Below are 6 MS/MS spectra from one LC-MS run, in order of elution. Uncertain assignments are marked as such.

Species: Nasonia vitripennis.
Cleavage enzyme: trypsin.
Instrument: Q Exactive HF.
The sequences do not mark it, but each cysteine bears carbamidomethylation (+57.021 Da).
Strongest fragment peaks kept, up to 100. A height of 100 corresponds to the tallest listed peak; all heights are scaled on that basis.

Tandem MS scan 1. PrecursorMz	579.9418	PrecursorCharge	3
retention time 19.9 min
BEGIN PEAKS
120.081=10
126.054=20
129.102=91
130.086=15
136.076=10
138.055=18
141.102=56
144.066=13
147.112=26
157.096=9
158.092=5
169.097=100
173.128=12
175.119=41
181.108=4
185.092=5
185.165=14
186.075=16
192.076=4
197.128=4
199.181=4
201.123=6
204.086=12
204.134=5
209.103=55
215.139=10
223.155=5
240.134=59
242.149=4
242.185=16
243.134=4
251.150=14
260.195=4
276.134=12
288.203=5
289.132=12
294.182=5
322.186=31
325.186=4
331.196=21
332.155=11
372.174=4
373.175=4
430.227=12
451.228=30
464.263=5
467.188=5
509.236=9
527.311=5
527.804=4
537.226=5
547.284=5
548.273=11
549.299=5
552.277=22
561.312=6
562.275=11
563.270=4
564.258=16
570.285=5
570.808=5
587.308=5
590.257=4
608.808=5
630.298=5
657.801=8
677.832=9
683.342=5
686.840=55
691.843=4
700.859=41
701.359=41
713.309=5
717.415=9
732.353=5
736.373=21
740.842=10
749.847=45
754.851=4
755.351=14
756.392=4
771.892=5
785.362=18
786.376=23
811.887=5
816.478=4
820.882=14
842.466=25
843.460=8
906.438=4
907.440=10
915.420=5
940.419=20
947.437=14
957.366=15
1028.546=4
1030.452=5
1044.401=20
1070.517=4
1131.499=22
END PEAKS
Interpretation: PAAPSSTSVGAASRS(+79.97)PSK 75% / PAAPSSTSVGAAS(+79.97)RSPSK 15%
Peak identities for the first candidate: 169.097 -> b2; 129.102 -> y1-H2O; 240.134 -> b3; 141.102 -> a2; 749.847 -> y15++; 701.359 -> y15-H3PO4++ M+1; 700.859 -> y15-H3PO4++; 147.112 -> y1; 331.196 -> y3; 736.373 -> y16-H3PO4++; 940.419 -> y9; 785.362 -> y16++; 130.086 -> y1-NH3; 820.882 -> y17++; 740.842 -> y15-H2O++; 157.096 -> y3-H2O++; 657.801 -> y13++; 771.892 -> y17-H3PO4++; 811.887 -> y17-H2O++; 547.284 -> precursor-H3PO4+++; 608.808 -> y13-H3PO4++; 1028.546 -> y11-H3PO4

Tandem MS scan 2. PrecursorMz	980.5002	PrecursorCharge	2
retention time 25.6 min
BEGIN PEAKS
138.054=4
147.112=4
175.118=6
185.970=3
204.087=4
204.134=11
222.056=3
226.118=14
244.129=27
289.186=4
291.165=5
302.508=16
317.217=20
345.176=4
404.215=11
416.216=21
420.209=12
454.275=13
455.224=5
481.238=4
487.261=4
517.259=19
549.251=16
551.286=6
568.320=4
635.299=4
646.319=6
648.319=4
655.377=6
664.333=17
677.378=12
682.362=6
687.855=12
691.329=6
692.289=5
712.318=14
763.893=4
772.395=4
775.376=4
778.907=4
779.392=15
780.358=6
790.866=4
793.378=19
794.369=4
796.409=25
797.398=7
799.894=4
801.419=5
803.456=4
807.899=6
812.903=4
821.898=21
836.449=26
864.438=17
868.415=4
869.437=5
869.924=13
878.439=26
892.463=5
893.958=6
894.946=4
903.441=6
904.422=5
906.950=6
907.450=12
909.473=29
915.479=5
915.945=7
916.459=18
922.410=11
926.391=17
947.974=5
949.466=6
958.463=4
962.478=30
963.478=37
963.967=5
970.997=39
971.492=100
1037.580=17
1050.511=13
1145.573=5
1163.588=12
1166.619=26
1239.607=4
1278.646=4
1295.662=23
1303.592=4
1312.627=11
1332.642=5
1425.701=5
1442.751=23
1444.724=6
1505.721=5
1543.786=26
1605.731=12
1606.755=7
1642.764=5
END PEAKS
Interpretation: ATDKTFEEKLNNNHLGK as its M+1 isotope 99%
Modified residues: none
Peak identities: 971.492 -> precursor-NH3++; 970.997 -> precursor-H2O++; 909.473 -> y8; 244.129 -> int DK; 1166.619 -> y10; 1543.786 -> y13; 878.439 -> b15++; 836.449 -> y14++; 796.409 -> y7; 1442.751 -> y12; 1295.662 -> y11; 416.216 -> b4; 821.898 -> b14++; 317.217 -> y3; 793.378 -> b7; 517.259 -> b5; 1037.580 -> y9; 664.333 -> b6; 779.392 -> y7-NH3; 869.924 -> b15-NH3++; 1050.511 -> b9; 454.275 -> y4; 907.450 -> b16++ M+1; 1163.588 -> b10; 922.410 -> b8; 204.134 -> y2; 551.286 -> y5-NH3; 906.950 -> b16++; 682.362 -> y6; 893.958 -> y15++; 646.319 -> b6-H2O; 1145.573 -> b10-H2O; 1642.764 -> b14; 1425.701 -> y12-NH3; 892.463 -> y8-NH3; 904.422 -> b8-H2O; 869.437 -> b15-H2O++; 1505.721 -> b13; 775.376 -> b7-H2O; 812.903 -> b14-H2O++; 772.395 -> y13++; 763.893 -> y13-NH3++; 1278.646 -> y11-NH3; 568.320 -> y5; 147.112 -> y1; 345.176 -> int TDK

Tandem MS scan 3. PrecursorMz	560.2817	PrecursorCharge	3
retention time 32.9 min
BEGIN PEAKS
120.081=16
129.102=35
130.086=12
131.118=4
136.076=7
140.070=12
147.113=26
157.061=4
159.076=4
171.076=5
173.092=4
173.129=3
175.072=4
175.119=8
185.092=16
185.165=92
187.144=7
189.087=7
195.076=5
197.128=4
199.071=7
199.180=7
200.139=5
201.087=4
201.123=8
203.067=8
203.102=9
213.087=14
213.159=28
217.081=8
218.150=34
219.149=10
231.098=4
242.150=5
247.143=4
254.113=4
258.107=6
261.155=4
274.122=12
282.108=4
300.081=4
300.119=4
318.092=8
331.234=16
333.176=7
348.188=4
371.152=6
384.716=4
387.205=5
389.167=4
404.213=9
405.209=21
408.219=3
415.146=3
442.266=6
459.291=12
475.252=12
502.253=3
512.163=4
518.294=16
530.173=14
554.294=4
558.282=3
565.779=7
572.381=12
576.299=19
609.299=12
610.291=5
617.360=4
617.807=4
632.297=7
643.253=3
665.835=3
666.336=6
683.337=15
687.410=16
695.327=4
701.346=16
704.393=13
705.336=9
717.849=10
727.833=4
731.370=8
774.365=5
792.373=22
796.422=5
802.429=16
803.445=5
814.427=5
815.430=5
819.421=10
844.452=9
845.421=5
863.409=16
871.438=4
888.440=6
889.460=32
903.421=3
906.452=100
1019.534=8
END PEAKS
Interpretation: ESVKQEIASETAADAK as its M+2 isotope 99%
Modified residues: none
Peak identities: 129.102 -> y1-H2O; 218.150 -> y2; 147.113 -> y1; 792.373 -> y8; 576.299 -> y6; 701.346 -> b6; 863.409 -> y9; 683.337 -> b6-H2O; 130.086 -> y1-NH3; 475.252 -> y5; 705.336 -> y7; 404.213 -> y4; 201.123 -> y2-NH3; 217.081 -> b2; 189.087 -> a2; 333.176 -> y3; 199.071 -> b2-H2O; 258.107 -> int AAD; 815.430 -> b7 M+1; 200.139 -> y2-H2O; 796.422 -> b7-H2O; 814.427 -> b7; 774.365 -> y8-H2O; 554.294 -> b5-H2O; 389.167 -> int ASET; 558.282 -> y6-H2O

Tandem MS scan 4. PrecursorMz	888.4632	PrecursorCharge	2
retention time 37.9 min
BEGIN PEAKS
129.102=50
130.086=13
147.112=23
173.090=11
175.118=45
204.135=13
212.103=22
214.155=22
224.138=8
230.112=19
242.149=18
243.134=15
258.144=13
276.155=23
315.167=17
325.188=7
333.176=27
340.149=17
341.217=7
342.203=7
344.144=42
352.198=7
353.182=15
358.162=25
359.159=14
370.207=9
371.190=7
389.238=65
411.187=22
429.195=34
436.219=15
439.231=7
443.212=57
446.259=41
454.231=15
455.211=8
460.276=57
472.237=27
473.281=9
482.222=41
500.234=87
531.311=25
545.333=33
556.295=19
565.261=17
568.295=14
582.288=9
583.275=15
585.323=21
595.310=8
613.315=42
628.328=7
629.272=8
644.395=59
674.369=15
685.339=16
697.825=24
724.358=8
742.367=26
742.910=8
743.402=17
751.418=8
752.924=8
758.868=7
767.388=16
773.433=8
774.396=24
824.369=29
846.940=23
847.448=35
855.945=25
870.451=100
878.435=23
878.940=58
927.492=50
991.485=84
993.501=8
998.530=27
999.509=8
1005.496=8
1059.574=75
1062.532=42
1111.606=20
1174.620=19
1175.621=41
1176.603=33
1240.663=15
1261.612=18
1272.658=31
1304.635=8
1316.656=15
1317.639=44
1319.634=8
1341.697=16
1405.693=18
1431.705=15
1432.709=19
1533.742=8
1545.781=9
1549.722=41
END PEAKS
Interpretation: QIQTELAPM(+15.99)SDKLER as its M+1 isotope 90% / QIQTELAP(+15.99)MSDKLER as its M+1 isotope 10%
Modified residues: oxidation on M9
Peak identities for the first candidate: 991.485 -> y8; 878.940 -> precursor-H2O++; 927.492 -> y8-CH4SO; 175.118 -> y1; 1062.532 -> y9; 1175.621 -> y10; 545.333 -> y4; 855.945 -> precursor-CH4SO++; 214.155 -> a2; 1111.606 -> y10-CH4SO; 1405.693 -> y12; 242.149 -> b2; 767.388 -> y13++; 1341.697 -> y12-CH4SO; 583.275 -> b5-NH3; 454.231 -> b4-NH3; 353.182 -> b3-NH3; 370.207 -> b3; 582.288 -> b5-H2O; 1304.635 -> y11; 1533.742 -> y13; 224.138 -> b2-H2O; 352.198 -> b3-H2O; 758.868 -> y13-NH3++

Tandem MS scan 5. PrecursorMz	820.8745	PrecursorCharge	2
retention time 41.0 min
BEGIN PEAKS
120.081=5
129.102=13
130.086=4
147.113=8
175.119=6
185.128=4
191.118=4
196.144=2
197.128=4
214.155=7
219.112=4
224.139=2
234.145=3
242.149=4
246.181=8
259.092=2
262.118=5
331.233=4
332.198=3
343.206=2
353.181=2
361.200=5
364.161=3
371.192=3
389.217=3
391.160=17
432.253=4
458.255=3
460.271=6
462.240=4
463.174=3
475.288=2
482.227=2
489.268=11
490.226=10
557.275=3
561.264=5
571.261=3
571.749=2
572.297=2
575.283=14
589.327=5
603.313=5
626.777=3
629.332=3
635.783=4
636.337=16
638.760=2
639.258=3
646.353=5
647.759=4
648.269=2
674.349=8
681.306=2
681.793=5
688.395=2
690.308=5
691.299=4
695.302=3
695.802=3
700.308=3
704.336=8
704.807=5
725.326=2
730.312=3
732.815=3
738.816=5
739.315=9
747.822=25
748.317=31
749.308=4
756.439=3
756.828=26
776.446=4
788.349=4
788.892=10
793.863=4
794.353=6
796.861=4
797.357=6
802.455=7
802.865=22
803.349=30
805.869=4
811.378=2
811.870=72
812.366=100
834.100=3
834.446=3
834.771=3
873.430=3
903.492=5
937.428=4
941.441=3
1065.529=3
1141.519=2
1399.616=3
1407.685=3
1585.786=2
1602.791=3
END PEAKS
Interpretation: QLEEAESQVNQLSK with a calcium ion in place of two protons (+37.947 Da) (unlocalised) 75%
Peak identities: 812.366 -> precursor-NH3++; 811.870 -> precursor-H2O++; 129.102 -> y1-H2O; 147.113 -> y1; 214.155 -> a2; 589.327 -> y5; 903.492 -> y8; 242.149 -> b2; 635.783 -> y11++; 691.299 -> y12-H2O++; 130.086 -> y1-NH3; 571.261 -> b5; 234.145 -> y2; 1399.616 -> y12; 700.308 -> y12++; 626.777 -> y11-H2O++; 371.192 -> b3; 458.255 -> y4-NH3; 224.139 -> b2-H2O; 475.288 -> y4; 482.227 -> b4-H2O; 688.395 -> y6; 572.297 -> y5-NH3; 1141.519 -> y10; 353.181 -> b3-H2O

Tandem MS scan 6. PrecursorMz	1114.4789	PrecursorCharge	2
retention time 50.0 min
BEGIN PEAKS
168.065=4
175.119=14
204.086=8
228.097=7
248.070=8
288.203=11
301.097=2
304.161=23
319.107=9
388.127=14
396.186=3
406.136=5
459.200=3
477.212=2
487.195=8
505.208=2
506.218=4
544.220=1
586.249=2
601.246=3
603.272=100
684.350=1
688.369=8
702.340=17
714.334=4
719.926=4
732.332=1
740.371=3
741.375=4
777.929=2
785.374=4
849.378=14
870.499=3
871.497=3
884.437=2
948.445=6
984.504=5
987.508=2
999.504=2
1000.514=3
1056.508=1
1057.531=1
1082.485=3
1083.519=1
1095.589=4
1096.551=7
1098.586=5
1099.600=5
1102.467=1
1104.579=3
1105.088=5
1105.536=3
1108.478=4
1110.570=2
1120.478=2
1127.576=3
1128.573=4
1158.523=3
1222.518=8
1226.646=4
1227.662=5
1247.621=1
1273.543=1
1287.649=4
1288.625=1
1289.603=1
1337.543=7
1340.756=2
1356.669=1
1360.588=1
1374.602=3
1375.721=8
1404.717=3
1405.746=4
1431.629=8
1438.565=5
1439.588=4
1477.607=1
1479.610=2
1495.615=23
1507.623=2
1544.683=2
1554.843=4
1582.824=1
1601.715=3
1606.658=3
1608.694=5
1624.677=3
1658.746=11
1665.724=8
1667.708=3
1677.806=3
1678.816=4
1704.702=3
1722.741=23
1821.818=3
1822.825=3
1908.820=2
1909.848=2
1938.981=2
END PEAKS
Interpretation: SCASVGGLGTDNCVM(+15.99)VPSDER as its M+1 isotope 99%
Modified residues: oxidation on M15
Peak identities: 603.272 -> y5; 1495.615 -> y13; 1722.741 -> y16; 304.161 -> y2; 702.340 -> y6; 388.127 -> b4-H2O; 849.378 -> y7; 175.119 -> y1; 1658.746 -> y16-CH4SO; 319.107 -> b3; 487.195 -> b5-H2O; 1222.518 -> y10; 248.070 -> b2; 1665.724 -> y15; 1337.543 -> y11; 948.445 -> y8; 1608.694 -> y14; 406.136 -> b4; 785.374 -> y7-CH4SO; 506.218 -> y4; 1108.478 -> y9; 1158.523 -> y10-CH4SO; 1601.715 -> y15-CH4SO; 1374.602 -> y12-CH4SO; 1822.825 -> y17 M+1; 1624.677 -> b16; 1704.702 -> b17-NH3; 1606.658 -> b16-H2O; 1821.818 -> y17; 477.212 -> a5; 505.208 -> b5; 586.249 -> y5-NH3; 301.097 -> b3-H2O; 732.332 -> b8; 544.220 -> b6-H2O; 1477.607 -> y13-H2O; 1273.543 -> y11-CH4SO